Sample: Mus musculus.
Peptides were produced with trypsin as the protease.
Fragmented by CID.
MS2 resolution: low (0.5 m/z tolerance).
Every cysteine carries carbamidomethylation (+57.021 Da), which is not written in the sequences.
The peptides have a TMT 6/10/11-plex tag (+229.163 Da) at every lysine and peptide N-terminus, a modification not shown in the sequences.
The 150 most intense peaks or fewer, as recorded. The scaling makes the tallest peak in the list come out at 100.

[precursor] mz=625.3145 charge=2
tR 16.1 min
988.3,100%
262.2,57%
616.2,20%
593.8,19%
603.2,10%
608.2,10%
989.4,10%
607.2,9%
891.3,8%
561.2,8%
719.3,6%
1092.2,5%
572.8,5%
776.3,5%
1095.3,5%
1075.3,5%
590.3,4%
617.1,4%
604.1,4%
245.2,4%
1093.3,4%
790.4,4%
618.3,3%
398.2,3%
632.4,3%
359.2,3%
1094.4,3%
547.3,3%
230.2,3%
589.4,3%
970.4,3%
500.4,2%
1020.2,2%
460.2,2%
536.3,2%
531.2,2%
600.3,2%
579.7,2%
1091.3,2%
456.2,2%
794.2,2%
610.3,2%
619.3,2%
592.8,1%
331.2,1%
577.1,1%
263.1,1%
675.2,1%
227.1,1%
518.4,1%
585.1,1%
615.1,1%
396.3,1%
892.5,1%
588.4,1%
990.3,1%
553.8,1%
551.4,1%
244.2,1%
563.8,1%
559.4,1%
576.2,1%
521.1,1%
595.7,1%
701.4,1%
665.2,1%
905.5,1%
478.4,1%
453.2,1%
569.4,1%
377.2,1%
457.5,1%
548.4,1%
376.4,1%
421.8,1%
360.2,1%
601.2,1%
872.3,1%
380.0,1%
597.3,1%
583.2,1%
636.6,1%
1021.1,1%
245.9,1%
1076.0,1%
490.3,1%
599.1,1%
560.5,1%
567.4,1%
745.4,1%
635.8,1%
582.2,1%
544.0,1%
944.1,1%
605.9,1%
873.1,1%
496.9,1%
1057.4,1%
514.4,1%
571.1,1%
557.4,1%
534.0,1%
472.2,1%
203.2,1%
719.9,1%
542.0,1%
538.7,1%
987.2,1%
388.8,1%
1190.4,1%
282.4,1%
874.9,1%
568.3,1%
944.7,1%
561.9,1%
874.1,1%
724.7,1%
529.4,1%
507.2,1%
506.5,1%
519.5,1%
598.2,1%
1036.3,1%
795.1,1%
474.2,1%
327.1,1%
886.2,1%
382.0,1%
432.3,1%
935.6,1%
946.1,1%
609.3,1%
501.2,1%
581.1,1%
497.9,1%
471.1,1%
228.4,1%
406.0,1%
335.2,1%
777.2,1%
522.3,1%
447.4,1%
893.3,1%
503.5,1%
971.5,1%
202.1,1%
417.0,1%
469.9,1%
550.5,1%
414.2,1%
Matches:
1. ETSATGPDSR 99%
Calculated monoisotopic mass: 1248.6149 Da
Precursor mass error: -0.4 ppm
Intensity explained: 56%
Cleavages seen: 8 of 9
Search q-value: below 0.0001
Taxon: Mus musculus
Order taken from the database: P7-D8
Peak identities: y(2) at 262.2, b(2) at 460.2, y(5) at 531.2, b(3) at 547.3, b(3) M+1 at 548.4, a(4) at 590.3, b(4)-H2O at 600.3, b(4)-H2O M+1 at 601.2, p-H2O²⁺ at 616.2, b(4) at 618.3, b(4) M+1 at 619.3, b(5) at 719.3, b(6) at 776.3, b(6) M+1 at 777.2, y(8) at 790.4, y(9) at 891.3, y(9) M+1 at 892.5, b(8)-H2O at 970.4, b(8)-H2O M+1 at 971.5, b(8) at 988.3, b(8) M+1 at 989.4, b(9) at 1075.3